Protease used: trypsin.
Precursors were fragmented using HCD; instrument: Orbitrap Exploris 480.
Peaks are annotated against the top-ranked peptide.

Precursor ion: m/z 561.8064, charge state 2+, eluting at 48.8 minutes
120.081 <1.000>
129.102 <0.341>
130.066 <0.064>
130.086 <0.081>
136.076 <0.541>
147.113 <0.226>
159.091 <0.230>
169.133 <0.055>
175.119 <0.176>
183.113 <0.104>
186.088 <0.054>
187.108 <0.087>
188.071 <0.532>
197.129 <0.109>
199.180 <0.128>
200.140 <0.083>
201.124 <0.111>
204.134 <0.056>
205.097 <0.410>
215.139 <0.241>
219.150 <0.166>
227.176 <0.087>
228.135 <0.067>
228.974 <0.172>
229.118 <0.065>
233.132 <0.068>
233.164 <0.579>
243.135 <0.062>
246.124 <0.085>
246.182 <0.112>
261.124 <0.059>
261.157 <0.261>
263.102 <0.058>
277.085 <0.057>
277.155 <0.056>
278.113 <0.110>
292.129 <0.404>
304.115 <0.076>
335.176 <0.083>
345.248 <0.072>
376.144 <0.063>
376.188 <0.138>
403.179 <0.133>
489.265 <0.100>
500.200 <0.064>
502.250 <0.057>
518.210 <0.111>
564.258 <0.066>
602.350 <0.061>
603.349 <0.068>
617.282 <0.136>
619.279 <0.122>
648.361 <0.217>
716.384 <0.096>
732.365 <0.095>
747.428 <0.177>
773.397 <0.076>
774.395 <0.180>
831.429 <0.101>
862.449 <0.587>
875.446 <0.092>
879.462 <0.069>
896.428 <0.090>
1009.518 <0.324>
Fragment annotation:
120.081 imm F
129.102 y1-18
130.086 y1-17
147.113 y1
233.164 a2
246.182 y2
261.157 b2
304.115 int. STD
345.248 y3
376.188 b3
648.361 y6
747.428 y7
862.449 y8
1009.518 y9
Interpretation: IFDVSTDVVK, near certain
Modified residues: none; Error: +1.3 ppm; Explained intensity: 40%; Bond coverage: 7 of 9; Observed mass: 1121.598 Da